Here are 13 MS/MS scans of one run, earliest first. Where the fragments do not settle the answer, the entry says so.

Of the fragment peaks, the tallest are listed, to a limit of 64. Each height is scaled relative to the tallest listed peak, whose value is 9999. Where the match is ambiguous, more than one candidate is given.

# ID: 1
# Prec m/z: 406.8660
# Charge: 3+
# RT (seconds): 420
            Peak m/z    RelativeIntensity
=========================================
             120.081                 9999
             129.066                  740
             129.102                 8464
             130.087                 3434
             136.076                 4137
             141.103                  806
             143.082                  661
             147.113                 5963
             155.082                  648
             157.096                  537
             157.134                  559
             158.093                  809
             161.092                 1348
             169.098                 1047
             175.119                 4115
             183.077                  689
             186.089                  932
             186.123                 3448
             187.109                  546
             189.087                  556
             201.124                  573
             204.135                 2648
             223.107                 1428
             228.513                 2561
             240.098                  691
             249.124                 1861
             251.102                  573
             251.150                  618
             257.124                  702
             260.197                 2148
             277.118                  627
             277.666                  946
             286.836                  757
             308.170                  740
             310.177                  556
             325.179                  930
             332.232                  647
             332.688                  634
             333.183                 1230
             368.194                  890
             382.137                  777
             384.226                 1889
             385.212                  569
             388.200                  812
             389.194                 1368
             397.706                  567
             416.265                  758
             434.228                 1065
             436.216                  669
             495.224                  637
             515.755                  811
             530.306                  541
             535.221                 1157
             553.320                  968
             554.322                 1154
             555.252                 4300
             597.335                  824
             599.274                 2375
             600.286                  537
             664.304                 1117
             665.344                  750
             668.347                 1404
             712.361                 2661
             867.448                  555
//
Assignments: 175.119 y_1 +R, 668.347 y_5, 867.448 y_7 +AQ, 434.228 y_7++, 515.755 y_8++ +Y, 189.087 b_2 +TS, 158.093 y_1-NH3, 161.092 a_2, 136.076 Imm-Y
Ranked matches:
* TSYAQHQ(deam)QVR | 0.15
* TSYAQHQQ(deam)VR | 0.15
The peaks do not settle the modification site.
Observed mass: 1217.576 Da

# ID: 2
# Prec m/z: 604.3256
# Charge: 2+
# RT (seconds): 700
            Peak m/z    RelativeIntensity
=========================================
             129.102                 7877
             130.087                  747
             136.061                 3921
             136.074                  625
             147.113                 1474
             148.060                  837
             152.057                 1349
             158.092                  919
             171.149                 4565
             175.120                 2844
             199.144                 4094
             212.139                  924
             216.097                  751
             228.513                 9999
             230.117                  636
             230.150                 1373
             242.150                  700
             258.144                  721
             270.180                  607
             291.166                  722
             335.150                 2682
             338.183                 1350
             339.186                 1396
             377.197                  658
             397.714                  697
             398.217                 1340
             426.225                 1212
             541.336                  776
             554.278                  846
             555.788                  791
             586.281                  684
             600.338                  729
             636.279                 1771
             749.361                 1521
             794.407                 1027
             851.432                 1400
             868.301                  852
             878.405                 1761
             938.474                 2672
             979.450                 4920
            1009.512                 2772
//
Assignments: 147.113 y_1 +K, 398.217 y_3 +H(cam)G, 794.407 y_7, 397.714 y_7++, 851.432 y_8 +G, 426.225 y_8++, 938.474 y_9 +S, 1009.512 y_10 +A, 199.144 b_2 +VV, 270.180 b_3 +A, 129.102 y_1-H2O, 130.087 y_1-NH3, 171.149 a_2, 216.097 internal ASG, 258.144 internal VAS
Ranked matches:
* VVASGPGLEH(cam)GK | 0.70
Observed mass: 1206.637 Da

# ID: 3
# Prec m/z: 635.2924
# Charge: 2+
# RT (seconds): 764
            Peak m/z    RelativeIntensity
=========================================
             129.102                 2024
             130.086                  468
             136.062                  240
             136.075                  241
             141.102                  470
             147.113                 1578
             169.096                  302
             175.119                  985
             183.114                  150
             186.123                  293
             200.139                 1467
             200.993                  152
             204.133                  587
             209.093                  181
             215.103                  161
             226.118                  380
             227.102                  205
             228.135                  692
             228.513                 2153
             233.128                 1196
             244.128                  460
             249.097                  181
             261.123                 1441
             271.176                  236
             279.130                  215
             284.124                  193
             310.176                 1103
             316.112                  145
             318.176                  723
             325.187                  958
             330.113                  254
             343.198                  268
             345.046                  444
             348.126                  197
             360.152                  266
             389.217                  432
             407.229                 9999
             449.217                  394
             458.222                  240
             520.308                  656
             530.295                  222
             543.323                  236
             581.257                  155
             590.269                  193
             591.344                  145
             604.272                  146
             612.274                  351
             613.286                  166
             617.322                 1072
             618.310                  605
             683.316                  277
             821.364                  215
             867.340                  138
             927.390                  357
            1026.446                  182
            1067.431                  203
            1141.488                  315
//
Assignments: 204.133 y_1 +K(cam), 318.176 y_2 +N, 449.217 y_3 +M, 612.274 y_4 +Y, 683.316 y_5 +A, 927.390 y_7 +DE, 1026.446 y_8 +V, 1141.488 y_9 +D, 244.128 b_2 +KD, 343.198 b_3 +V, 458.222 b_4 +D, 821.364 b_7 +EAY, 186.123 y_1-H2O, 226.118 b_2-H2O, 227.102 b_2-NH3, 325.187 b_3-H2O, 136.075 Imm-Y
Ranked matches:
* KDVDEAYMNK(cam) | 0.45
* KDVDEAYM(cam)NK | 0.20
The peaks do not settle the modification site.
Observed mass: 1268.570 Da

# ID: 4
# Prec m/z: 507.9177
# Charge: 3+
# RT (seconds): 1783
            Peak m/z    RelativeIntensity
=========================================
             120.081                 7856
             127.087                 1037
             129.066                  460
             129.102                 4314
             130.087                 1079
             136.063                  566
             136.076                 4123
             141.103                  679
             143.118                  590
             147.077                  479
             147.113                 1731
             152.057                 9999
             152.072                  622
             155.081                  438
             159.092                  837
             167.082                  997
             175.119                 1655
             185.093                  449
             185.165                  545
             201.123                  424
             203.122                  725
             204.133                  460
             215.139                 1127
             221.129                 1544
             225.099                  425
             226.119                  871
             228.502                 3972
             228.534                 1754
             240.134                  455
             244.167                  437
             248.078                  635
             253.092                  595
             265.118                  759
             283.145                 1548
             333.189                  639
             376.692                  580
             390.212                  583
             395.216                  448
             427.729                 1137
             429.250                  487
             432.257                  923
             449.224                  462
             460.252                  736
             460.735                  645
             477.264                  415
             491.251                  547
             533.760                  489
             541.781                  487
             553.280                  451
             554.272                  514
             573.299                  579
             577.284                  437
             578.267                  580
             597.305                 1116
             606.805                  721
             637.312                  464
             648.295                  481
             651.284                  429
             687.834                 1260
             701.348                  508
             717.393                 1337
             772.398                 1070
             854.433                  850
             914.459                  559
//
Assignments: 147.113 y_1 +K, 432.257 y_3 +ER, 717.393 y_5 +D(cam)L, 854.433 y_6 +H, 427.729 y_6++, 477.264 y_7++ +V, 541.781 y_8++ +E, 687.834 y_10++ +YE, 129.102 y_1-H2O, 130.087 y_1-NH3, 597.305 y_9-H2O++, 283.145 a_2, 120.081 Imm-F, 136.076 Imm-Y
Ranked matches:
* FYEEVHD(cam)LERK | 0.65
* FYEEVHDLE(cam)RK | 0.05
The peaks do not settle the modification site.
Observed mass: 1520.731 Da

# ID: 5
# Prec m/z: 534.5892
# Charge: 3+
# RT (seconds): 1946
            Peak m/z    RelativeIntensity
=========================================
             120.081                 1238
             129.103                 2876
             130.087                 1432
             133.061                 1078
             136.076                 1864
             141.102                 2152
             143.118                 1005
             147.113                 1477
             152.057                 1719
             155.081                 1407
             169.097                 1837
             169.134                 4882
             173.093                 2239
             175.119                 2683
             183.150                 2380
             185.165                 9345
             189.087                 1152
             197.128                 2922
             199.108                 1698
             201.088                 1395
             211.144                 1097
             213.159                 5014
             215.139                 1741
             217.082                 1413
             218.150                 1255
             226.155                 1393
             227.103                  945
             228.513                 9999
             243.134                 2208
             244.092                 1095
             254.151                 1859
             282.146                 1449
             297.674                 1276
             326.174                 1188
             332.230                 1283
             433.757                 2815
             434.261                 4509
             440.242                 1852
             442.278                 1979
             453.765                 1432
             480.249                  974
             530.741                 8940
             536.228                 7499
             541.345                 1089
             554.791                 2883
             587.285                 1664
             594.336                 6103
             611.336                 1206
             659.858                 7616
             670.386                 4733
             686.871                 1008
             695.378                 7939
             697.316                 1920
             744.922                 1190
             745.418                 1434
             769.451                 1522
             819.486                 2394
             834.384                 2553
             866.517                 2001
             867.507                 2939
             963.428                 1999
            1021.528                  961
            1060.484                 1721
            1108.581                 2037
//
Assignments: 147.113 y_1 +K, 332.230 y_2 +K(cam), 834.384 y_6, 963.428 y_7 +E, 1060.484 y_8 +P, 530.741 y_8++, 587.285 y_9++ +L, 129.103 y_1-H2O, 130.087 y_1-NH3, 282.146 b_3-H2O
Ranked matches:
* EGLELPEDEEEK(cam)K | 0.35
Observed mass: 1600.746 Da

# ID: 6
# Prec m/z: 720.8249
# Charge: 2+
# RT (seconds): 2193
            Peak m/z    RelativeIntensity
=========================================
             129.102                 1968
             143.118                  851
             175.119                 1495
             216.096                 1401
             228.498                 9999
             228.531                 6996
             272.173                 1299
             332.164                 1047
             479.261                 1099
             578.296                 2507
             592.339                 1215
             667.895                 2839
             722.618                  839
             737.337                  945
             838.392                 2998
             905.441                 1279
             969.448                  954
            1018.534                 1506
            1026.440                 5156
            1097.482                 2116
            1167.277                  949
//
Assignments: 175.119 y_1 +R, 272.173 y_2 +P, 737.337 y_6, 838.392 y_7 +T, 1026.440 y_9 +GM, 1097.482 y_10 +A, 216.096 b_3 +GAS
Ranked matches:
* GASQAGMTGYGM(cam)PR | 0.65
Observed mass: 1439.635 Da

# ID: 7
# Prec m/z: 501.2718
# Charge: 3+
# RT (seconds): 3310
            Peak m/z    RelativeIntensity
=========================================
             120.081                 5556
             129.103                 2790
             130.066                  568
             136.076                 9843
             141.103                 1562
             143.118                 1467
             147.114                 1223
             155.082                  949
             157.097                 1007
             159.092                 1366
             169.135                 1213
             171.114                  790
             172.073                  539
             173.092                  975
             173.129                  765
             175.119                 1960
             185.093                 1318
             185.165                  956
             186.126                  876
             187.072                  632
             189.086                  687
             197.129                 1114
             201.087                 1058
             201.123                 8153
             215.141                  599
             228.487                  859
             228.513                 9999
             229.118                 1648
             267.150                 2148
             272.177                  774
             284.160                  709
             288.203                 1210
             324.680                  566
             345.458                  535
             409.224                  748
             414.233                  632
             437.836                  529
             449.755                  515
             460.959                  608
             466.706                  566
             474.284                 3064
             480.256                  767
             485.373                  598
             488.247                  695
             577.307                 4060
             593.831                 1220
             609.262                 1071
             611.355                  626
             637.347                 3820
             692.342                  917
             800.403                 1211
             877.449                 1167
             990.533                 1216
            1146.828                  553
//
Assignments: 175.119 y_1 +R, 409.224 y_3 +SF, 480.256 y_4 +A, 577.307 y_5 +P, 692.342 y_6 +D, 877.449 y_7 +K(cam), 990.533 y_8 +L, 593.831 y_10++ +PV, 637.347 y_11++ +S, 229.118 b_2 +DI, 201.123 a_2, 284.160 internal SPV, 414.233 internal LK(cam)D, 120.081 Imm-F
Ranked matches:
* DISPVLK(cam)DPASFR | 0.70
Observed mass: 1500.794 Da

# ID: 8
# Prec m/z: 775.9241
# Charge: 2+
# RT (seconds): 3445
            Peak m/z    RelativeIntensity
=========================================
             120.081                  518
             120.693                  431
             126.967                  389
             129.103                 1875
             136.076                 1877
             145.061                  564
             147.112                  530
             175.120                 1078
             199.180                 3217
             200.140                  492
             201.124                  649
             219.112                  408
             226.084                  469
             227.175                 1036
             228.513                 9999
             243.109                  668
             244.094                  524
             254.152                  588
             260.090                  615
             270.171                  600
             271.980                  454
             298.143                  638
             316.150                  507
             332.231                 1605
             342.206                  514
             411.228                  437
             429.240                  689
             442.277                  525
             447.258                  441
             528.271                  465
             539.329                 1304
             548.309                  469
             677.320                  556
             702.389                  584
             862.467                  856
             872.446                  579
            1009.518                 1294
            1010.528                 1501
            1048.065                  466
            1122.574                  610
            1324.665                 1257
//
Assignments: 147.112 y_1 +K, 332.231 y_2 +K(cam), 447.258 y_3 +D, 548.309 y_4 +T, 862.467 y_7 +NTV, 1009.518 y_8 +F, 1324.665 y_11 +DSL, 227.175 b_2 +II, 342.206 b_3 +D, 429.240 b_4 +S, 129.103 y_1-H2O, 411.228 b_4-H2O, 199.180 a_2, 298.143 internal IDS-H2O, 316.150 internal IDS, 120.081 Imm-F, 1010.528 y_8 isotope
Ranked matches:
* IIDSLFNTVTDK(cam)K | 0.75
Observed mass: 1549.834 Da

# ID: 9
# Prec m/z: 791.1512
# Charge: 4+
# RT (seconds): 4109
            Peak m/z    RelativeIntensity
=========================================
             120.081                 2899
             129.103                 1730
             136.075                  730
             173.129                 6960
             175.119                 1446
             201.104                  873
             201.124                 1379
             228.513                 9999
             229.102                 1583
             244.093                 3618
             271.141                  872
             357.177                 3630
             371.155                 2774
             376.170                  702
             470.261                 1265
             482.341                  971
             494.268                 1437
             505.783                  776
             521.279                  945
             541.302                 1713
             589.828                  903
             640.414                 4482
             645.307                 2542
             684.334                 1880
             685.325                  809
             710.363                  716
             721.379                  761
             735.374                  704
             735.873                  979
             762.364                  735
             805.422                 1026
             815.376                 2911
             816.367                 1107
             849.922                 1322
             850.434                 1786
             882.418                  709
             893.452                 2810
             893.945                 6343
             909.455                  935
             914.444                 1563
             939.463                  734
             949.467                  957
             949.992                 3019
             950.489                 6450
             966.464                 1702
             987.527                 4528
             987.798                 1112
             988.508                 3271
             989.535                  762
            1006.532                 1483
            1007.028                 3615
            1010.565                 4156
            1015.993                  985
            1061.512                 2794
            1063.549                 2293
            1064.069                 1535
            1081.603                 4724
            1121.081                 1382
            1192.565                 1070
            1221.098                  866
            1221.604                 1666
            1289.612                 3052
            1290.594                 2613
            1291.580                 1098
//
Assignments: 175.119 y_1 +R, 987.527 y_9, 494.268 y_9++, 966.464 y_18++, 1015.993 y_19++ +V, 1221.098 y_23++, 1289.612 y_24++ +H, 201.124 b_2 +SL, 721.379 b_15-H2O++, 173.129 a_2, 136.075 Imm-Y, 1221.604 y_23++ isotope
Ranked matches:
* SLGNVIHPDVVVN(deam)GGQDQSKEPPYGADVLR | 0.50
Observed mass: 3160.576 Da

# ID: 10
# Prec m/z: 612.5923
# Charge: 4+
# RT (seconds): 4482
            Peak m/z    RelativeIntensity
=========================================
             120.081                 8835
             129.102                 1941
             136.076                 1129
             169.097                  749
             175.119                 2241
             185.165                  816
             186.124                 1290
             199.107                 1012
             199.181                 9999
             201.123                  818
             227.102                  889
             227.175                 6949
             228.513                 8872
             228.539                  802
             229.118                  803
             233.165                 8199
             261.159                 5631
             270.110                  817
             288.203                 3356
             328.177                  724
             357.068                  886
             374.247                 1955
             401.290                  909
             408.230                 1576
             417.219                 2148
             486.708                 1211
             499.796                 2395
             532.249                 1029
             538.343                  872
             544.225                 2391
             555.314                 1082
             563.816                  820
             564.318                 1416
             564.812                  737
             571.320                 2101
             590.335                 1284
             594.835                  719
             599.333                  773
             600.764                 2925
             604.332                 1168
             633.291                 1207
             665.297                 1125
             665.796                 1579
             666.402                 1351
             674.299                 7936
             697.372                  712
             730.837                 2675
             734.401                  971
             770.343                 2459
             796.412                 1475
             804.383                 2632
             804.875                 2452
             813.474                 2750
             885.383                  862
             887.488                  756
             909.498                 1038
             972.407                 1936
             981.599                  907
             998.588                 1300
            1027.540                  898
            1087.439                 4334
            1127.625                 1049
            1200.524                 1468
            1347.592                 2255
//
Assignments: 175.119 y_1 +R, 288.203 y_2 +I, 571.320 y_5 +PAD, 1027.540 y_9, 563.816 y_10++ +V, 599.333 y_11++ +A, 594.835 y_22++++, 796.412 b_8, 909.498 b_9 +I, 590.335 y_11-H2O++
Ranked matches:
* AKDIVPGDIVEIAVGDK(cam)VPADIR | 0.25
* AKDIVPGDIVEIAVGD(cam)KVPADIR | 0.10
The peaks do not settle the modification site.
Observed mass: 2446.340 Da

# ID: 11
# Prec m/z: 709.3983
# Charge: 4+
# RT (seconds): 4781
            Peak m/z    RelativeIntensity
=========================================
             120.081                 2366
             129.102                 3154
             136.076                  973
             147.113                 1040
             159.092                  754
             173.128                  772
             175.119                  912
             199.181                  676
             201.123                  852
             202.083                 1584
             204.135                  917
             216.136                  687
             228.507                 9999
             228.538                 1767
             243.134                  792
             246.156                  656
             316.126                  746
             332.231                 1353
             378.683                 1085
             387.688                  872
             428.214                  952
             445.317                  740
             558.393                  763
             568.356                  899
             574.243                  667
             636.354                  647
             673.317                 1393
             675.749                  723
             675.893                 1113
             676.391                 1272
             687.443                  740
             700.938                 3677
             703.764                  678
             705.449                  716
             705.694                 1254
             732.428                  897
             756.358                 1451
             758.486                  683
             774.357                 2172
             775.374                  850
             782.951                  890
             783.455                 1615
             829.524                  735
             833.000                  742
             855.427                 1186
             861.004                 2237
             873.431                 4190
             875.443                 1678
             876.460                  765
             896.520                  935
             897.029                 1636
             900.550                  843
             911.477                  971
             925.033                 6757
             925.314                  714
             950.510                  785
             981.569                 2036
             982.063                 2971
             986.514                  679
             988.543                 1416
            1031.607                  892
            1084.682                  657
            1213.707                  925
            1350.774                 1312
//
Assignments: 147.113 y_1 +K, 332.231 y_2 +K(cam), 445.317 y_3 +L, 558.393 y_4 +L, 687.443 y_5 +E, 758.486 y_6 +A, 829.524 y_7 +A, 900.550 y_8 +A, 1084.682 y_10 +AL, 1213.707 y_11 +E, 1350.774 y_12 +H, 675.893 y_12++, 732.428 y_13++ +L, 782.951 y_14++ +T, 861.004 y_16++ +GV, 896.520 y_17++ +A, 925.033 y_18++ +G, 981.569 y_19++ +I, 216.136 b_2 +SK, 574.243 b_5 +DDQ, 673.317 b_6 +V, 774.357 b_7 +T, 387.688 b_7++, 873.431 b_8 +V, 986.514 b_9 +I, 911.477 b_18++, 129.102 y_1-H2O, 756.358 b_7-H2O, 378.683 b_7-H2O++, 855.427 b_8-H2O, 428.214 b_8-H2O++, 173.128 internal VT-CO, 201.123 internal VT, 243.134 internal EL, 676.391 y_12++ isotope, 783.455 y_14++ isotope, 897.029 y_17++ isotope, 982.063 y_19++ isotope
Ranked matches:
* SKDDQVTVIGAGVTLHEALAAAELLK(cam)K | 0.75
Observed mass: 2833.564 Da

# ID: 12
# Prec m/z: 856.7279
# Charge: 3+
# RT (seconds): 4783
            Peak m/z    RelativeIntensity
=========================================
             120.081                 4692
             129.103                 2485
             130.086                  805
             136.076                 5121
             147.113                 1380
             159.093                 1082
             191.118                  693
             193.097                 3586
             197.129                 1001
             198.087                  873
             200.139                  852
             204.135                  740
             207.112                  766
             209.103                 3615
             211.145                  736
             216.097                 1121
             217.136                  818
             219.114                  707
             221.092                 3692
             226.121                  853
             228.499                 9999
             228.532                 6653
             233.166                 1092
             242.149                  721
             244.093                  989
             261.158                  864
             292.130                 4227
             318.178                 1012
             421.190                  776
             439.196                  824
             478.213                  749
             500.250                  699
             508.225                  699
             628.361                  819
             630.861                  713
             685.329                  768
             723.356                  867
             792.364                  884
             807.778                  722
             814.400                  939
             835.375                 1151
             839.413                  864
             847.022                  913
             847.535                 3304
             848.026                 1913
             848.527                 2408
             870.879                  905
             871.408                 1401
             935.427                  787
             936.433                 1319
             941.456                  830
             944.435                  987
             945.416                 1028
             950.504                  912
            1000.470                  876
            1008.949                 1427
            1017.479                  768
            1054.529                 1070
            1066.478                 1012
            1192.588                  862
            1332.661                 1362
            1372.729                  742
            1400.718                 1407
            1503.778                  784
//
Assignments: 147.113 y_1 +K, 261.158 y_2 +N, 421.190 y_3 +C(cam), 508.225 y_4 +S, 935.427 y_8, 835.375 y_14++, 944.435 y_16++ +FA, 1008.949 y_17++ +E, 221.092 b_2 +GY, 292.130 b_3 +A, 439.196 b_4 +F, 129.103 y_1-H2O, 130.086 y_1-NH3, 193.097 a_2, 120.081 Imm-F, 136.076 Imm-Y
Ranked matches:
* GYAFIEFASFEDAK(cam)EALNSC(cam)NK | 0.40
* GYAFIEFASFED(cam)AKEALNSC(cam)NK | 0.15
* GYAFIEFASFE(cam)DAKEALNSC(cam)NK | 0.15
The peaks do not settle the modification site.
Observed mass: 2567.162 Da

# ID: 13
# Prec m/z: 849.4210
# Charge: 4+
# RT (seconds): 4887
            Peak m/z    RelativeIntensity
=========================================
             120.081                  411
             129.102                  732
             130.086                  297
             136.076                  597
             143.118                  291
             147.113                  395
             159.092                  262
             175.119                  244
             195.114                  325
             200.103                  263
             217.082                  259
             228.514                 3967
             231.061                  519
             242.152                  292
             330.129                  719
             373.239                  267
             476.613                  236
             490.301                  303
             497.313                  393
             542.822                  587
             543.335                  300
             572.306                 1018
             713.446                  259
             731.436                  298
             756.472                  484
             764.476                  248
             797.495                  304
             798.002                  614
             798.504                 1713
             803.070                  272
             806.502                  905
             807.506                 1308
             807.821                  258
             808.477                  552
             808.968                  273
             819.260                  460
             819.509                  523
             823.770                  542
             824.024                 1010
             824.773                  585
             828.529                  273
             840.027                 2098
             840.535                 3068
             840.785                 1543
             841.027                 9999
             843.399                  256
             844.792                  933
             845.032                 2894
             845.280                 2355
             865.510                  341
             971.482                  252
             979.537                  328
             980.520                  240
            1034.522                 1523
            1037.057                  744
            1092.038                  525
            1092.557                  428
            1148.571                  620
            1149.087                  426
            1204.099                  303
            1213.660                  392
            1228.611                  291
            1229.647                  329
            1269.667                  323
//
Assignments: 147.113 y_1 +K, 490.301 y_4 +SAK(cam), 731.436 y_6 +LQ, 1034.522 y_18++, 1092.038 y_19++ +D, 1148.571 y_20++ +I, 231.061 b_2 +DD, 330.129 b_3 +V, 971.482 b_9, 129.102 y_1-H2O, 130.086 y_1-NH3, 1204.099 y_21-NH3++, 120.081 Imm-F
Ranked matches:
* DDVAQTDLLQIDPNFGSKEDFDSLLQSAK(cam)K | 0.35
Observed mass: 3393.655 Da

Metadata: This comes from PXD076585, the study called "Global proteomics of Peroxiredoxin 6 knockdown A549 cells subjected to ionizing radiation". Sample source (organism): Homo sapiens. Conditions of this sample: strain: A549; material: cells. The sample was digested using trypsin. MS instrument: Orbitrap Exploris 480 | fragmentation: HCD.